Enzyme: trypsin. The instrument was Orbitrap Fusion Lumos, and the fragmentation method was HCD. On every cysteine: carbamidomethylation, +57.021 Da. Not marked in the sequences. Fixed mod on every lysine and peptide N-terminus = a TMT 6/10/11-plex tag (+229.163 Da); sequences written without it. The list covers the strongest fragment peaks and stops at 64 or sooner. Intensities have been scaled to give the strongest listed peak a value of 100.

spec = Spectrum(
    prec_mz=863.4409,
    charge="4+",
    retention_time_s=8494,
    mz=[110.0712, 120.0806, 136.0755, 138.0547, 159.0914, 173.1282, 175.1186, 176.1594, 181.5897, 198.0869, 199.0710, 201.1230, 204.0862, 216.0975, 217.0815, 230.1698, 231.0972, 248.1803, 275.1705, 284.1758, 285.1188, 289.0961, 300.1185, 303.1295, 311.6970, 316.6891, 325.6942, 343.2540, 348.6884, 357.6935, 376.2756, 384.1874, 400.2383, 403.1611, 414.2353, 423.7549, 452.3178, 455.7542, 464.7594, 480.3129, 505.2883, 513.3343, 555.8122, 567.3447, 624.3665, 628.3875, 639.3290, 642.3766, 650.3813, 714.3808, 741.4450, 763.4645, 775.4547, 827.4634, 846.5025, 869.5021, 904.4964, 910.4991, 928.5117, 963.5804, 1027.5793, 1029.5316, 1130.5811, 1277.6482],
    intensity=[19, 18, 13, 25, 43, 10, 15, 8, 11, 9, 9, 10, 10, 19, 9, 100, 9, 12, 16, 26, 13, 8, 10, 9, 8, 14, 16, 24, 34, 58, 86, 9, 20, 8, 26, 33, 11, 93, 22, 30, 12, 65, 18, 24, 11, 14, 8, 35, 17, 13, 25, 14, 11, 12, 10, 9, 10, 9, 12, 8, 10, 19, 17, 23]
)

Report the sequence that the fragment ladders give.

The 4+ precursor at m/z 863.4409 corresponds to a neutral mass of 3449.734 Da.

y ladder, read from the C-terminal end, beginning with water plus a proton (19.018):
y1 376.2756: +357.2578 = K(+229.16)
y2 513.3343: +137.0587 = H
y3 642.3766: +129.0423 = E
y4 741.4450: +99.0684 = V
y5 869.5021: +128.0571 = Q
y6 1029.5316: +160.0295 = C(+57.02)
y7 1130.5811: +101.0495 = T
y8 1277.6482: +147.0671 = F
Mass difference, last y ion to MH+: 2173.09 = a gap, not read here

b series read N-terminus first; origin at a proton (1.007):
b1 343.2540: +342.2467 = L/I with the terminal +229.16
b2 480.3129: +137.0589 = H
b3 567.3447: +87.0318 = S
b4 714.3808: +147.0361 = M(+15.99)
b5 827.4634: +113.0826 = L/I
b6 928.5117: +101.0483 = T
b7 1027.5793: +99.0676 = V

Across the two ladders, b 1027.5793 to the complement of y 1277.6482: 1146.52 = a gap, not read here

Sequence with mass gaps: LHSM(+15.99)LTV[gap 1146.52]FTCQVEHK. L stands for leucine or isoleucine, which have the same mass.

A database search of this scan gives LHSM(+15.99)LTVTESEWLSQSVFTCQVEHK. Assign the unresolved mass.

Gap 1146.52 -> TESEWLSQSV (1146.519)
Total: 3449.737 Da calculated, 3449.734 Da from the precursor.

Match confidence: 0.99
Ion assignments: 110.0712 -> Imm-H; 120.0806 -> Imm-F; 159.0914 -> Imm-W; 173.1282 -> internal TV-CO; 198.0869 -> internal SQ-H2O; 199.0710 -> internal ES-H2O; 201.1230 -> internal TV; 216.0975 -> internal SQ; 217.0815 -> internal ES; 230.1698 -> intact tag; 231.0972 -> internal TE; 275.1705 -> b3-H2O 2+; 284.1758 -> b3 2+; 285.1188 -> internal SQS-H2O; 289.0961 -> internal CQ; 303.1295 -> internal SQS; 343.2540 -> b1; 348.6884 -> b4-H2O 2+; 357.6935 -> b4 2+; 376.2756 -> y1; 403.1611 -> internal SEW; 414.2353 -> b5 2+; 452.3178 -> a2; 455.7542 -> b6-H2O 2+; 464.7594 -> b6 2+; 480.3129 -> b2; 505.2883 -> b7-H2O 2+; 513.3343 -> y2; 555.8122 -> b8-H2O 2+; 567.3447 -> b3; 624.3665 -> y3-H2O; 639.3290 -> y8 2+; 642.3766 -> y3; 650.3813 -> b4-CH4SO; 714.3808 -> b4; 741.4450 -> y4; 763.4645 -> b5-CH4SO; 827.4634 -> b5; 869.5021 -> y5; 910.4991 -> b6-H2O; 928.5117 -> b6; 963.5804 -> b7-CH4SO; 1027.5793 -> b7; 1029.5316 -> y6; 1130.5811 -> y7; 1277.6482 -> y8